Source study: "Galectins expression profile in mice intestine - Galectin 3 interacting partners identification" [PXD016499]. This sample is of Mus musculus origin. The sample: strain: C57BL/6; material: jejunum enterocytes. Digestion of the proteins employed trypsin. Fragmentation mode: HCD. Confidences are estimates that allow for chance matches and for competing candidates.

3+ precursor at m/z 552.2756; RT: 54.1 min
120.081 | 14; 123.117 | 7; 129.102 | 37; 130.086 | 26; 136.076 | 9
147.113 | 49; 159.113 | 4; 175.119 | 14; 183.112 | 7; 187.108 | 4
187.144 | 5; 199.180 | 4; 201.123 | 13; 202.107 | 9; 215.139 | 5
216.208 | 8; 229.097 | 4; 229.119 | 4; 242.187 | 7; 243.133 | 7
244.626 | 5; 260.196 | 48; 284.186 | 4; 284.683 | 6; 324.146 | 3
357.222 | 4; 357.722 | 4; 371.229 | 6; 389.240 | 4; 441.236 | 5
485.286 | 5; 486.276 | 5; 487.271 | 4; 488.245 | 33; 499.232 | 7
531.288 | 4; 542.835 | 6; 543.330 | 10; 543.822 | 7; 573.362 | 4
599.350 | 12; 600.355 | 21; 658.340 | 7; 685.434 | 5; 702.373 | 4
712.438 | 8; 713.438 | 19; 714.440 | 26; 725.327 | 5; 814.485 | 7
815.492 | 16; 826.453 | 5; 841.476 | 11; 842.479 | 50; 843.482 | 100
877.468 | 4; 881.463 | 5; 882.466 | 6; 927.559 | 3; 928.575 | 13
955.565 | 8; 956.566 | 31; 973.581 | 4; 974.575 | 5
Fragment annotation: 175.119 [y1 +R], 488.245 [y4 +PSE], 244.626 [y4²⁺], 702.373 [y6 +TL], 499.232 [b4], 725.327 [b6 +PE]
Best candidate: M[Oxidation]THLPELDTLPSER - very likely, 90%
PTMs: oxidation on M1
Elemental formula: C70H115N19O25S
Intensity explained: 9%
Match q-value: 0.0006
Protein match: SEC24 homolog B, COPII coat complex component (Sec24b, Q80ZX0)
Location: 1179-1192
Species: Mus musculus
Measured neutral mass: 1653.805 Da
Stretches of unproven order: M1-L4, P5-E6, L7-D8, T9-L10, P11-E13